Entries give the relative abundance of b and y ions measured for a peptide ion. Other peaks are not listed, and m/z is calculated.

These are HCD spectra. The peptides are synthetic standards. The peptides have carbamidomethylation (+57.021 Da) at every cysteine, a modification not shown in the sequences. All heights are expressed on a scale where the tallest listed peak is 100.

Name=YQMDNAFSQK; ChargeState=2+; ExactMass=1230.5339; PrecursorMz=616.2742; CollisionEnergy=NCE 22
m/z|norm. int.|assignment
147.113|5|y(1)
275.171|4|y(2)
292.129|64|b(2)
362.203|11|y(3)
423.170|4|b(3)
470.713|1|y(8)(2+)
509.272|6|y(4)
534.743|11|y(9)(2+)
538.197|2|b(4)
580.309|3|y(5)
694.352|6|y(6)
723.277|1|b(6)
809.379|20|y(7)
870.345|2|b(7)
940.419|100|y(8)
1068.478|4|y(9)
1085.436|1|b(9)
END